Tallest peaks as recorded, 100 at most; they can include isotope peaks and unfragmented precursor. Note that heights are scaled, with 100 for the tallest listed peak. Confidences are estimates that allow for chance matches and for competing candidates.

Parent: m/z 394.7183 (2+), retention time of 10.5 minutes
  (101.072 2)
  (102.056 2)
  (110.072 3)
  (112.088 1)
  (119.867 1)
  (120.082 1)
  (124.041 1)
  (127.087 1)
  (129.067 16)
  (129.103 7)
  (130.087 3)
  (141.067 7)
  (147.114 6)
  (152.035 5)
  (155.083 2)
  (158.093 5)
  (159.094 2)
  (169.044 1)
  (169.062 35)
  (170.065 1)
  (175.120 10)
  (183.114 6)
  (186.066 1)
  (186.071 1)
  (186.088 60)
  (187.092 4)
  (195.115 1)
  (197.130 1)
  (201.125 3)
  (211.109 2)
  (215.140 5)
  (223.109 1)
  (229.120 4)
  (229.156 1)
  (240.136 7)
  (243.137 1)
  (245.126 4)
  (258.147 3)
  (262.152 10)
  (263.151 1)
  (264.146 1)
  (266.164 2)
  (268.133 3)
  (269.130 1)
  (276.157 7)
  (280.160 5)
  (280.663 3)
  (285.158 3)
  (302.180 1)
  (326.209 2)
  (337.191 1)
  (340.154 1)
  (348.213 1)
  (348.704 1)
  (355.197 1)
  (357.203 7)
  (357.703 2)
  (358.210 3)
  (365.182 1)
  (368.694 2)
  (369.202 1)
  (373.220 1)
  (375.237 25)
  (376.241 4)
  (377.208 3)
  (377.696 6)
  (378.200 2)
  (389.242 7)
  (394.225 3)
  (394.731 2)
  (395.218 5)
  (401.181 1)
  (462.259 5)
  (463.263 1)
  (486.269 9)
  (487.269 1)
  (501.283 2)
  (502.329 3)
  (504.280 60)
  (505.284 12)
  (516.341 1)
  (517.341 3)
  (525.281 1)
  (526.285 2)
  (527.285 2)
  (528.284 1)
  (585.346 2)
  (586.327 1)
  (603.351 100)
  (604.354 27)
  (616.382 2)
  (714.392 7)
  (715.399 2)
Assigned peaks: imm. Q = 101.072, imm. E = 102.056, imm. R-NH3 = 112.088, a2 = 158.093, b2-NH3 = 169.062, b2-NH3 iso1 = 170.065, y1 = 175.120, int LS-H2O = 183.114, b2 = 186.088, b2 iso1 = 187.092, int LS = 201.125, int VE-H2O = 211.109, int EL-CO = 215.140, int VE = 229.120, int EL = 243.137, y2-NH3 = 245.126, y2 = 262.152, b3-NH3 = 268.133, b3 = 285.158, y5²⁺ = 302.180, y6-H2O²⁺ = 357.203, y6-H2O²⁺ iso1 = 357.703, y3 = 375.237, y3 iso1 = 376.241, y4-H2O = 486.269, y4-H2O iso1 = 487.269, y4 = 504.280, y4 iso1 = 505.284, b5 = 527.285, b5 iso1 = 528.284, y5-NH3 = 586.327, y5 = 603.351, y5 iso1 = 604.354
ID: GQVELSR (prob. 0.99)
PTMs: none; Chemical formula: C32H57N11O12; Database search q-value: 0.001; Neutral mass: 787.422 Da

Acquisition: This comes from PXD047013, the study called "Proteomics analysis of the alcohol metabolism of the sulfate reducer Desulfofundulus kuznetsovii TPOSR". Taxonomy: Desulfofundulus sp. TPOSR. Digest: trypsin. Precursors were fragmented using HCD; instrument: Orbitrap Exploris 480.